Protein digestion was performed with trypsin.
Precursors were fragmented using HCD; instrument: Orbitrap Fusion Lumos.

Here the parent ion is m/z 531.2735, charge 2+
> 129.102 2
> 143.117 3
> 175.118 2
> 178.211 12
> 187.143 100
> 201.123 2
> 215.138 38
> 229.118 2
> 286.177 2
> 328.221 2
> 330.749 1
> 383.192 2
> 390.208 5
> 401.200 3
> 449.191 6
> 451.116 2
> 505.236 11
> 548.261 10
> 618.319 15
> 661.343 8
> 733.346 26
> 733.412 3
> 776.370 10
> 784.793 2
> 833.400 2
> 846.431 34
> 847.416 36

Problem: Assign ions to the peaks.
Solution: y1 (175.12) | a2 (187.14) | int. DL-CO (201.12) | b2 (215.14) | int. DL (229.12) | b3 (286.18) | b4-H2O (383.19) | b4 (401.20) | y3 (449.19) | y4 (548.26) | y5 (661.34) | y6 (776.37)

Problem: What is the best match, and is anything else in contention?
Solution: TLADLVC[+57.0215]NR
P(correct): 99%
Likely co-fragmented peptide: TLLDIDNTR/2 at m/z 530.78, with b3 (328.22) | y3 (390.21) | y4 (505.24) | y5 (618.32) | y6 (733.35) | y7 (846.43)